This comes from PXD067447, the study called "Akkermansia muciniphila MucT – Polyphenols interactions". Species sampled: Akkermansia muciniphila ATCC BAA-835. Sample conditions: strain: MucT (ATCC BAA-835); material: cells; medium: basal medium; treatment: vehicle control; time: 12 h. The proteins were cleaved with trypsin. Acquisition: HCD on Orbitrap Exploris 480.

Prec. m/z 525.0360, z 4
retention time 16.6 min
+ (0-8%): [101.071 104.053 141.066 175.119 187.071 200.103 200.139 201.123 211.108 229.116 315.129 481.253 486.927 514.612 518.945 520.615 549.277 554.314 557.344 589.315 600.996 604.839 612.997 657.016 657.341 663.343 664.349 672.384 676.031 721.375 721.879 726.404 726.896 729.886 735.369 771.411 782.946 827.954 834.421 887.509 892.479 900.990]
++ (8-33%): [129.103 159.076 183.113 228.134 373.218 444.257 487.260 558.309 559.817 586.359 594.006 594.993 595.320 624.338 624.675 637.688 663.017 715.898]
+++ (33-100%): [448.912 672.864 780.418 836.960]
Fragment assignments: y1 +R (175.119) | y3 +PT (373.218) | y4 +A (444.257) | y5 +L (557.344) | y10 2+ (554.314) | y11 2+ +T (604.839) | y13 2+ +DK (726.404) | y14 2+ +L (782.946) | y16 3+ +SK (594.006) | y17 3+ +M (637.688) | y18 3+ +D (676.031) | b2 +AD (187.071) | a2 (159.076) | Imm-M (104.053)
Sequences that fit:
- ADMSKLDKTGLKDHLAPTR: 90%
Formula: C89H153N27O29S
Matched intensity: 14%
Bonds covered: 11 of 18
Protein: Fe-S metabolism associated SufE (Amuc_1753, B2UML5)